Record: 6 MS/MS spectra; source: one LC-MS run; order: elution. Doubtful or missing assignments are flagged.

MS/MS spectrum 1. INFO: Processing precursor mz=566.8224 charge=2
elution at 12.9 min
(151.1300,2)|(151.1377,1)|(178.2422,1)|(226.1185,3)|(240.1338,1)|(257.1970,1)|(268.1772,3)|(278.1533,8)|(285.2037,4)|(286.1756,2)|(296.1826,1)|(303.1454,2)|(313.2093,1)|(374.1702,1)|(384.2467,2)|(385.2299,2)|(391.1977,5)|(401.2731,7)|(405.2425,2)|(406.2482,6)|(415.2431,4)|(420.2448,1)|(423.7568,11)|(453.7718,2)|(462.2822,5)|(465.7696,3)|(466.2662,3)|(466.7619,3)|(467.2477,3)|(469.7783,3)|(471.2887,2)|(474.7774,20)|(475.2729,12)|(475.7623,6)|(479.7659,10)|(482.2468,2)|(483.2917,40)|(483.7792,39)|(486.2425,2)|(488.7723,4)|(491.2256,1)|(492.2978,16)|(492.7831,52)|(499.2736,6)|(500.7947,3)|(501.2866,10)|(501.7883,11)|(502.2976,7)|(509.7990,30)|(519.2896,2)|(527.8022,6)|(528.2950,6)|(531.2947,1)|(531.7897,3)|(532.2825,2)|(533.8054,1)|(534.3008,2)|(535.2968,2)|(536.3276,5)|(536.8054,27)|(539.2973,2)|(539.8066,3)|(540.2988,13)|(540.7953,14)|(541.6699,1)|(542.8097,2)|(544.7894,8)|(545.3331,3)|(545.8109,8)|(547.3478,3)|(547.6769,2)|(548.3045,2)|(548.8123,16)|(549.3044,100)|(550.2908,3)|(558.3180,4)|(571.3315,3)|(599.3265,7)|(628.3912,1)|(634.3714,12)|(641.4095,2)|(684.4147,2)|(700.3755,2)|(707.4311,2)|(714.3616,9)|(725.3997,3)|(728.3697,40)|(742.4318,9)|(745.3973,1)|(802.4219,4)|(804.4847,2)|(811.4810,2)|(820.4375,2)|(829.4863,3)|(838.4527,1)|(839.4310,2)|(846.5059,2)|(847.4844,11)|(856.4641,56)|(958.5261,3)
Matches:
1) RRADRISKM (99%)
Assignments: 278.1533 y2+; 296.1826 b2-NH3+; 313.2093 b2+; 384.2467 b3+; 479.7659 y8-H2O++; 482.2468 b4-NH3+; 483.2917 b8-H2O++; 483.7792 b8-NH3++; 488.7723 y8++; 492.2978 b8++; 499.2736 b4+; 634.3714 y5+; 802.4219 y7-H2O+; 820.4375 y7+; 958.5261 y8-H2O+
Likely also present: SRQNIEKKM, 2+, precursor 567.31. Ions: 406.2482 y3+; 486.2425 b4+; 599.3265 b5+; 728.3697 b6+; 856.4641 b7+

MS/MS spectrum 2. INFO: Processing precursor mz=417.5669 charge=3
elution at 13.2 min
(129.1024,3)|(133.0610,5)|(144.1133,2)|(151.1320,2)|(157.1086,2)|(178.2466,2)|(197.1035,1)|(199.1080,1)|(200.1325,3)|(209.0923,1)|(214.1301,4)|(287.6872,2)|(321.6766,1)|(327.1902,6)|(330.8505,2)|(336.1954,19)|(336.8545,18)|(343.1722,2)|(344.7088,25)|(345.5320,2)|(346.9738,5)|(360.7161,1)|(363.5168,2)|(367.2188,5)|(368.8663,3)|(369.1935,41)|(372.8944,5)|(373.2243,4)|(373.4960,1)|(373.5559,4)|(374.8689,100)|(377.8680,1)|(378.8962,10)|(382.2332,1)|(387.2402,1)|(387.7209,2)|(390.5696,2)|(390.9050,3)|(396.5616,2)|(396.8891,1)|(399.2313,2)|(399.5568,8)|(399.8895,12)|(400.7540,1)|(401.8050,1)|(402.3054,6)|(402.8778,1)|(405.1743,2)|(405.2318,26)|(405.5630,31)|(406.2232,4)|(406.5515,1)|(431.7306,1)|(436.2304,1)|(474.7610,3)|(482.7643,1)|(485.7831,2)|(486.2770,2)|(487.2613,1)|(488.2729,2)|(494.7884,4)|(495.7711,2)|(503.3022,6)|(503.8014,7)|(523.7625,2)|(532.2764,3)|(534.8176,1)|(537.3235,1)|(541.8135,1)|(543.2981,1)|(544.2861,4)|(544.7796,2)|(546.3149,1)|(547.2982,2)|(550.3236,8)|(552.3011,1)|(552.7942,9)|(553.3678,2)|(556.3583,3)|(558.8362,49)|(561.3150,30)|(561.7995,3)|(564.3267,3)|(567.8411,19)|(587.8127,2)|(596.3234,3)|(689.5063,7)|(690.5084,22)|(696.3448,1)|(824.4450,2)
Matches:
1) RRNPYFRNK (90%)
Assignments: 129.1024 y1-H2O+; 157.1086 b2++; 214.1301 b3++; 487.2613 b7-NH3++; 495.7711 b7++; 544.2861 b8-NH3++; 546.3149 y4-H2O+; 547.2982 y4-NH3+; 552.7942 b8++; 564.3267 y4+; 824.4450 y6+

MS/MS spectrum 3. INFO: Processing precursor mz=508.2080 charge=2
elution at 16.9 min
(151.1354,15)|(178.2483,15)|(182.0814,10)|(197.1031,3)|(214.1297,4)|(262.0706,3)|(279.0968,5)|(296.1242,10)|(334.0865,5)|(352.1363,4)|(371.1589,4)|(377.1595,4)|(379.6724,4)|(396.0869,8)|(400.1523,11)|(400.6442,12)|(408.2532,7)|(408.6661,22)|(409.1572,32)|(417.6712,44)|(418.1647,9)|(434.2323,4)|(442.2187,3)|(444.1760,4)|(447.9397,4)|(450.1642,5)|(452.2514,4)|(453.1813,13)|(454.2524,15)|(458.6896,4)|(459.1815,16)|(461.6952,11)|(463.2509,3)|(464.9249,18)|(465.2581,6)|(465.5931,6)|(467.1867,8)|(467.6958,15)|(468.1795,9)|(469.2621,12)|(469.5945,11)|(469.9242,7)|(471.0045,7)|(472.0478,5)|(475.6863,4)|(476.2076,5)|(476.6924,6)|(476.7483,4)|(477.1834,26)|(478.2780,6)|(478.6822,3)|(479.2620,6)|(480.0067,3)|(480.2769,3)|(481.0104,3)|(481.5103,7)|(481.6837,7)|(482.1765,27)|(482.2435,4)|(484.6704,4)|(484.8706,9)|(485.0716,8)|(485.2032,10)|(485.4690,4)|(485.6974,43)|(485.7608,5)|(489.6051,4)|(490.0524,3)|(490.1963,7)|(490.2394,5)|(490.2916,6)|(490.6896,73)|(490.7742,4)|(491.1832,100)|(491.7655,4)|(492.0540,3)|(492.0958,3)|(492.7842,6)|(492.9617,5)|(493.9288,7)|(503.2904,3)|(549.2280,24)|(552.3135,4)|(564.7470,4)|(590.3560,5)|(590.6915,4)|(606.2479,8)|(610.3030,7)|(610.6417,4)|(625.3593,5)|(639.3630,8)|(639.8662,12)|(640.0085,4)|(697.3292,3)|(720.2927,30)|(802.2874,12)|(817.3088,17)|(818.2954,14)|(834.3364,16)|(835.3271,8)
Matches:
1) GRMGM[Oxidation]GNNY (50%)
2) GRM[Oxidation]GMGNNY (45%)
These differ only in where the modification sits.
Assignments under the best match: 182.0814 y1+; 197.1031 b2-NH3+; 214.1297 b2+; 279.0968 y2-NH3+; 296.1242 y2+; 352.1363 b7-NH3++; 408.6661 b8-H2O++; 409.1572 b8-NH3++; 417.6712 b8++; 450.1642 y4-NH3+; 467.1867 y4+; 476.2076 p-CH4SO++; 549.2280 b5+; 606.2479 b6+; 720.2927 b7+; 802.2874 y7+; 817.3088 b8-NH3+; 834.3364 b8+

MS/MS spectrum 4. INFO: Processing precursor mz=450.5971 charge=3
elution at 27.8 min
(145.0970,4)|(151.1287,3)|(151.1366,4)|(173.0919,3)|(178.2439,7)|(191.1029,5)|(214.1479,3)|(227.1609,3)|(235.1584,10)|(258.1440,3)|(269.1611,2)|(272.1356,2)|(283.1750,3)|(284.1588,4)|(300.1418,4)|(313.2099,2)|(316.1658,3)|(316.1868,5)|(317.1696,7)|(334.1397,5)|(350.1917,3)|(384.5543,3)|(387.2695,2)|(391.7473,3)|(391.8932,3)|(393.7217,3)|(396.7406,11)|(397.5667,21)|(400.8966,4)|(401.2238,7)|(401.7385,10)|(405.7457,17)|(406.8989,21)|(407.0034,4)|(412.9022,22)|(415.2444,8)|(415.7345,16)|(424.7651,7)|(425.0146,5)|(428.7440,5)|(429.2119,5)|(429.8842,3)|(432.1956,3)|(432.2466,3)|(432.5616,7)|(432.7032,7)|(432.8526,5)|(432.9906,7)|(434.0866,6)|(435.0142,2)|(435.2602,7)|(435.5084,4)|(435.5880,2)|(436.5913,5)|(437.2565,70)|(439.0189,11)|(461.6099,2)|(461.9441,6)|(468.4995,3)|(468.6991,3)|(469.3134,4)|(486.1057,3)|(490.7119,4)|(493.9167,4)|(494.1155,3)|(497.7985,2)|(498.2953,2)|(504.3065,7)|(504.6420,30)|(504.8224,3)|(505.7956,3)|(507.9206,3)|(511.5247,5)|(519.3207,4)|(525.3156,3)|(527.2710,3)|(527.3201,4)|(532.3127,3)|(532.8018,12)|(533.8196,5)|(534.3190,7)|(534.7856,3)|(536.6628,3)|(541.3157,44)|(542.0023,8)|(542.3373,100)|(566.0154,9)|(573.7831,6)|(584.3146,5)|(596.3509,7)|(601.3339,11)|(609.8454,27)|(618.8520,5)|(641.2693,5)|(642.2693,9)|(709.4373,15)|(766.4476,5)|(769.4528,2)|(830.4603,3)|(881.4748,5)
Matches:
1) RRRDLIEAAHL (98%)
Assignments: 235.1584 b3++; 269.1611 y2+; 284.1588 b4-NH3++; 313.2099 b2+; 469.3134 b3+; 505.7956 b8++; 532.3127 b9-H2O++; 532.8018 b9-NH3++; 541.3157 b9++; 601.3339 b10-NH3++; 609.8454 b10++; 766.4476 y7+; 881.4748 y8+

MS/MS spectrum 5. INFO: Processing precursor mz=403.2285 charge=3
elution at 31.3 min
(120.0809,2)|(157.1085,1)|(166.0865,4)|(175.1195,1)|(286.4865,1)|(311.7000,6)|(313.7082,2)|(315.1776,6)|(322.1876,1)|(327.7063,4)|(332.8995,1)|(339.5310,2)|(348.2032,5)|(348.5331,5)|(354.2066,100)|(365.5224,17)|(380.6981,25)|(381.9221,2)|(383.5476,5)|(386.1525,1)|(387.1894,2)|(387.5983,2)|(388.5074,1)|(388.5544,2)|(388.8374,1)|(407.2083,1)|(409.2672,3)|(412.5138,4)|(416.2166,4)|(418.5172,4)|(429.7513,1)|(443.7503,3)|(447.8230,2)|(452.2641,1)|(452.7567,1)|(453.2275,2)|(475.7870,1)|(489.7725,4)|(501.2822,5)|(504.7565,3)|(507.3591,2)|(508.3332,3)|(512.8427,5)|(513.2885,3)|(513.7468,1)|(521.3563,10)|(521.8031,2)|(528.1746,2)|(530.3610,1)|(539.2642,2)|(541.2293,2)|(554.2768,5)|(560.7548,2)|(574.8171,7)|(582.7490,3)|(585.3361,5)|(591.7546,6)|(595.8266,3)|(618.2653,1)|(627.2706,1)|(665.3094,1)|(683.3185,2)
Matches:
1) RRLVETMRF (90%)
Assignments: 120.0809 imm. F; 157.1085 b2++; 166.0865 y1+; 322.1876 y2+; 327.7063 b5++; 409.2672 b3-NH3+; 443.7503 b7++; 453.2275 y3+; 508.3332 b4-NH3+; 513.2885 b8-NH3++; 521.8031 b8++; 554.2768 y4+; 665.3094 y5-H2O+; 683.3185 y5+

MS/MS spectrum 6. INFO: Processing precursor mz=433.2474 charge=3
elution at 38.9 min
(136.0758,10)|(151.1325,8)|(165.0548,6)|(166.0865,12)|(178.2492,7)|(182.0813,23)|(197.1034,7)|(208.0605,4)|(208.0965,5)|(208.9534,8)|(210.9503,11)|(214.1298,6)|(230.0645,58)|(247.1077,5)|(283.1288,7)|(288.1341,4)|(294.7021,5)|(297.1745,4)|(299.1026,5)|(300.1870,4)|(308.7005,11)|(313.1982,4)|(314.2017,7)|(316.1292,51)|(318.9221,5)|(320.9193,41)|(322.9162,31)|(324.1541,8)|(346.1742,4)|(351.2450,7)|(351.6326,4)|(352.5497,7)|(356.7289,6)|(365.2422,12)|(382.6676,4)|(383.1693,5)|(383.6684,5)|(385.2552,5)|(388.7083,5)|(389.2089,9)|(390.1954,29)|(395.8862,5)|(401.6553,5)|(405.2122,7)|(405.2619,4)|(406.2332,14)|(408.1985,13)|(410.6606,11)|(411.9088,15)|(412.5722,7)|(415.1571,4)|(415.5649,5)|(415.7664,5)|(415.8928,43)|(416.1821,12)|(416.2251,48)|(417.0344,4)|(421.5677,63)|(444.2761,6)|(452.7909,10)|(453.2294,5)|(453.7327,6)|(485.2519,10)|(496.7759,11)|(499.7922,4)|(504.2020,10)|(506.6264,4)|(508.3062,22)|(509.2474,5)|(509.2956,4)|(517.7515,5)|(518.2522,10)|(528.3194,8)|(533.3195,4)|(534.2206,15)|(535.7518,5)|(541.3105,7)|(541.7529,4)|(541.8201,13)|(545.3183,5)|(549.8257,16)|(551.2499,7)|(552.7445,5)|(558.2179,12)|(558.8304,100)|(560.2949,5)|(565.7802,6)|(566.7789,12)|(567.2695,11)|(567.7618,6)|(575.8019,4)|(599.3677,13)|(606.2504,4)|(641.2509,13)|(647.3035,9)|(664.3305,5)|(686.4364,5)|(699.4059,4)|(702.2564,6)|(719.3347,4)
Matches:
1) KRAFIITGQTY (99%)
Assignments: 136.0758 imm. Y; 182.0813 y1+; 283.1288 y2+; 300.1870 b5-NH3++; 308.7005 b5++; 356.7289 b6-NH3++; 365.2422 b6++; 415.7664 b7++; 444.2761 b8++; 499.7922 b9-NH3++; 508.3062 b9++; 549.8257 b10-H2O++; 551.2499 y5-H2O+; 558.8304 b10++; 599.3677 b5-NH3+; 664.3305 y6-H2O+

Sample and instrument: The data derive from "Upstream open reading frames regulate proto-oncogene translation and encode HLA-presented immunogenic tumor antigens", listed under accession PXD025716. The sample originates from Homo sapiens. Immunopeptidome study searching for HLA class I ligands derived from upstream open reading frames (uORFs) in malignant and benign tissues to find tumor-associated antigens. This deposit holds only benign CD34-enriched hematopoietic progenitor cells from five donors, each measured in 3 to 5 technical replicate injections. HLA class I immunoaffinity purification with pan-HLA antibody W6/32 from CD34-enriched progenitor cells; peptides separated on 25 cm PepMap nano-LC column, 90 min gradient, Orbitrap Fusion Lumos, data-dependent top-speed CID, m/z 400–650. Recorded for this sample: material: CD34-enriched hematopoietic progenitor cells from mobilized blood; clinical group: benign (no hematological malignancy); extract: HLA class I peptides (W6/32 immunoaffinity); method: nano-LC-MS/MS, Orbitrap Fusion Lumos, CID, positive. Take into account that no protease digestion was applied to these peptides. The peptide ions were fragmented by CID.